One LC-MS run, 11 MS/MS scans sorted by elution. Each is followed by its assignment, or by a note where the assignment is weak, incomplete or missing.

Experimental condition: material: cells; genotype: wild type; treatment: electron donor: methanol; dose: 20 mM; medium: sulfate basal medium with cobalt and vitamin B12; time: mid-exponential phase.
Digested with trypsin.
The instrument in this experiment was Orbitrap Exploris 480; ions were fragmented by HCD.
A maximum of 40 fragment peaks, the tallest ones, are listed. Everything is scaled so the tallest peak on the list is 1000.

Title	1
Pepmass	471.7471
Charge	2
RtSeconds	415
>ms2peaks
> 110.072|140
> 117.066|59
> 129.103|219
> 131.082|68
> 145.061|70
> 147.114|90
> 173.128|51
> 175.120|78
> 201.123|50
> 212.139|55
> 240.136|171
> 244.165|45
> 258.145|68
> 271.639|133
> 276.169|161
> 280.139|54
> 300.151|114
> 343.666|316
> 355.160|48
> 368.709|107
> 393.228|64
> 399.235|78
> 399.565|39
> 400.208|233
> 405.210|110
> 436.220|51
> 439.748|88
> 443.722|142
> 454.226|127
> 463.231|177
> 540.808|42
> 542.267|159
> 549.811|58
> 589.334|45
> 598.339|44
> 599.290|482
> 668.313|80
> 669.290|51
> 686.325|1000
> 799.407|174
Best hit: AAHQAGLM(+15.99)K
Confidence in the match: 40%
Also possible: none of these (60%)
Peak identities:
* 147.114 = y_1
* 436.220 = y_8^2
* 280.139 = b_3
* 129.103 = y_1-18
* 439.748 = prec-64^2
* 463.231 = prec-17^2
* 110.072 = imm H
Likely also present: GSLSGHETR (2+, m/z 472.23): b_2 145.061, y_1 175.120, b_3 258.145, y_2 276.169, y_3 405.210, y_4 542.267, y_5 599.290, y_6 686.325, y_7 799.407

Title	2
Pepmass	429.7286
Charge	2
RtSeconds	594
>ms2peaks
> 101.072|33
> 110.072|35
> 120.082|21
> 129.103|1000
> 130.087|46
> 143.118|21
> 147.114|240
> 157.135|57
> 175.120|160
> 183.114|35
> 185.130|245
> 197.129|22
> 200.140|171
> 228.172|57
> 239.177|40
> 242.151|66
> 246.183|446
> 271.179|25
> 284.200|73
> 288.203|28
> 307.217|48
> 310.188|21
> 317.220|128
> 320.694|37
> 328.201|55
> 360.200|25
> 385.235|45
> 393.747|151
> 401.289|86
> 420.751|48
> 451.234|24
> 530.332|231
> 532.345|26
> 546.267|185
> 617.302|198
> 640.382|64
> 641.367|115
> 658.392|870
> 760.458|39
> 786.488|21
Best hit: AGLAGEANR
Confidence in the match: 75%
Also possible: none of these (25%)
Peak identities:
* 175.120 = y_1
* 360.200 = y_3
* 546.267 = y_5
* 617.302 = y_6
* 242.151 = b_3
* 101.072 = a_2

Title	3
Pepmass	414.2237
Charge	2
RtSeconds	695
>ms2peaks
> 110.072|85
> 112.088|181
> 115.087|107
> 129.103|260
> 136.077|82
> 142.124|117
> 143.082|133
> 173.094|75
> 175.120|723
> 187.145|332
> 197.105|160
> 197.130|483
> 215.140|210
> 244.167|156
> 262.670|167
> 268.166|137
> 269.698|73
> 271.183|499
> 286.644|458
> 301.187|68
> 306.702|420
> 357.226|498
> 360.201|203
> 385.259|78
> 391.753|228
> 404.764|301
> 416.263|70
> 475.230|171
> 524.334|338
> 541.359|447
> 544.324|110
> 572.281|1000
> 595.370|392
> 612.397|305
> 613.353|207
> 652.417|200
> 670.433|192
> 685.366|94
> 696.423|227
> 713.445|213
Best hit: unassigned

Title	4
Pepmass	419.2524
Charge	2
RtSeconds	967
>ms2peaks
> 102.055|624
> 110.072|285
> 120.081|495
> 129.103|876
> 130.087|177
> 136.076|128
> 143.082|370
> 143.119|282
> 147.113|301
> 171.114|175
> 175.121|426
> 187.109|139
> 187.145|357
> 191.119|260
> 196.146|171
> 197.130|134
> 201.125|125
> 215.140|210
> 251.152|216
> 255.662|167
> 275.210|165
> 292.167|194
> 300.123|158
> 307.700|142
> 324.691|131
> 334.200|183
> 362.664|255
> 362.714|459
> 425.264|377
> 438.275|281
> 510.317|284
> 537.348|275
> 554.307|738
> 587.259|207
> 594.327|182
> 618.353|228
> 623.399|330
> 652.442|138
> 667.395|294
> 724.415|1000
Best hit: LGIEHLR
Confidence in the match: 85%
Also possible: none of these (15%)
Monoisotopic mass: 836.4868 Da; From protein: ABC transporter ATP-binding protein (C3Y92_12455, A0A4P6HLH2); Order not fixed by the main ion series: H5-L6
Peak identities:
* 175.121 = y_1
* 425.264 = y_3
* 554.307 = y_4
* 667.395 = y_5
* 334.200 = y_5^2
* 724.415 = y_6
* 362.714 = y_6^2
* 171.114 = b_2
* 143.119 = a_2
* 102.055 = imm E
* 110.072 = imm H

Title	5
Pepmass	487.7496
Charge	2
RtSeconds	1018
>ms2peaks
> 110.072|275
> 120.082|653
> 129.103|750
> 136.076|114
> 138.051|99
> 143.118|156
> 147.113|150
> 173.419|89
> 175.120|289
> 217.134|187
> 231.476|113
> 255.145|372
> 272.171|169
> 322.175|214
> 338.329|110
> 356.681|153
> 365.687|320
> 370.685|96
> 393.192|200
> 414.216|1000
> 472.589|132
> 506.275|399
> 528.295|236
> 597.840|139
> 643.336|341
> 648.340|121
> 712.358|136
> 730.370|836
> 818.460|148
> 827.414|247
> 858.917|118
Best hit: FPSHLMSR
Confidence in the match: 98%
Monoisotopic mass: 973.4804 Da; From protein: histidine kinase (C3Y92_11470, A0A4P6HLE4); Order not fixed by the main ion series: M6-S7
Peak identities:
* 175.120 = y_1
* 393.192 = y_3
* 506.275 = y_4
* 643.336 = y_5
* 322.175 = y_5^2
* 730.370 = y_6
* 365.687 = y_6^2
* 827.414 = y_7
* 414.216 = y_7^2
* 712.358 = y_6-18
* 356.681 = y_6-18^2
* 217.134 = a_2
* 110.072 = imm H
* 120.082 = imm F

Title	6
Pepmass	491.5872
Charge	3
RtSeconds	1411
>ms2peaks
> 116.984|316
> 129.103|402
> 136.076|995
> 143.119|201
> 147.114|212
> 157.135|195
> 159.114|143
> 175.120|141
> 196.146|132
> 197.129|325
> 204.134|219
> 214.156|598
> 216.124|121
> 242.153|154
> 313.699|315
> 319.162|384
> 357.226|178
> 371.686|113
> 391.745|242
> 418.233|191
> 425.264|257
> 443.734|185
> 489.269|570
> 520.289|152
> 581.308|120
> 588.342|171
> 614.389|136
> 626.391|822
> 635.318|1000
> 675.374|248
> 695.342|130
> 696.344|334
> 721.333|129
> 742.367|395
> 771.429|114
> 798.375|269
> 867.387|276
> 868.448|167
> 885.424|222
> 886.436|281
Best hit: not identified

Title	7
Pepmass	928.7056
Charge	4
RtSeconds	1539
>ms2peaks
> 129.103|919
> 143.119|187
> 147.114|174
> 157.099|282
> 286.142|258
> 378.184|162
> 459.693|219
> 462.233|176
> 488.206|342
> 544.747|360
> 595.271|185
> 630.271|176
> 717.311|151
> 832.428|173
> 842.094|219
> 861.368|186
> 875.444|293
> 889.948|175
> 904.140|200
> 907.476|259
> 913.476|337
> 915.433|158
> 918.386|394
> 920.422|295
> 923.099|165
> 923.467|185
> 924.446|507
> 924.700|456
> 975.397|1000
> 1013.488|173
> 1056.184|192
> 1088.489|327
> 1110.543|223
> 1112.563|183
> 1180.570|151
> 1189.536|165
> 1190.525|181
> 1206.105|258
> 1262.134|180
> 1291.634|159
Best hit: no peptide assigned

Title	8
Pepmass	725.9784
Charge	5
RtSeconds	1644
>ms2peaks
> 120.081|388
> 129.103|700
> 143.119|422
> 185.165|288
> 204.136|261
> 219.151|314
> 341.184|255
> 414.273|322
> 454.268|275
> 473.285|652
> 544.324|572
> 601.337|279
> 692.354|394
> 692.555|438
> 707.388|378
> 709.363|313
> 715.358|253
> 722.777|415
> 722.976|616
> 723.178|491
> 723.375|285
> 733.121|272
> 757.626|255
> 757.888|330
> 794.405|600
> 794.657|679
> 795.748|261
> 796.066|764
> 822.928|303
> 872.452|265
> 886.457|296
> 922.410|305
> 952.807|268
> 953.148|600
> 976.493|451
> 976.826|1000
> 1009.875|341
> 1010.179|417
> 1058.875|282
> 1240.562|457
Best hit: unknown

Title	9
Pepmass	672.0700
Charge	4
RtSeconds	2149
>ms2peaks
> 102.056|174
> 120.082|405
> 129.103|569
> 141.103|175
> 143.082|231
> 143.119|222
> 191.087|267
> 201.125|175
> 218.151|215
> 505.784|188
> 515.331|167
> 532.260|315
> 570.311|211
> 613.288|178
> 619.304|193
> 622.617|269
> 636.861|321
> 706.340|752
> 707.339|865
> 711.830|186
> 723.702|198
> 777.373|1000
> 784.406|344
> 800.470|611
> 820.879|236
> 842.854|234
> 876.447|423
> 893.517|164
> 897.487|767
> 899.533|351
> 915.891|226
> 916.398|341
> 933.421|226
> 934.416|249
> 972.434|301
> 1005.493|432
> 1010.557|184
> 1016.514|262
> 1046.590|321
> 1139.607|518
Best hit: no confident match
Several fragments fit a peptide of similar m/z: DAASRPVSILEVASDVTER (3+, m/z 672.36): y_5 619.304, y_6 706.340, y_7 777.373, y_8 876.447, b_10 1010.557, b_11 1139.607

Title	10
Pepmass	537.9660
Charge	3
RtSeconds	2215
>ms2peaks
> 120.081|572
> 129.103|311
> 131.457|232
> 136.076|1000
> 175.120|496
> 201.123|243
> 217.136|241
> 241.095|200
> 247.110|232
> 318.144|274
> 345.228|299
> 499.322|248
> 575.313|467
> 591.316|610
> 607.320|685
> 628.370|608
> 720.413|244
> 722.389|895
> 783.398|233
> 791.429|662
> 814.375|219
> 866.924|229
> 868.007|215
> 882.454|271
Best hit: unknown

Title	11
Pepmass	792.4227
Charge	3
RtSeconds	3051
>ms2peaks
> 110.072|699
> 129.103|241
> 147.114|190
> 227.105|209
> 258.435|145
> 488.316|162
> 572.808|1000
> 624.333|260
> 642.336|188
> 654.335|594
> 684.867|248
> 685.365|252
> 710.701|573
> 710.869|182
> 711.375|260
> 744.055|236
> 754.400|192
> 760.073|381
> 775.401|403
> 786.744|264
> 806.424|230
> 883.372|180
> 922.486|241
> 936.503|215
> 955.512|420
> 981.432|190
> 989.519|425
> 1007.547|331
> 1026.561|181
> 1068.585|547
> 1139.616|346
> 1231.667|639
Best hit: unidentified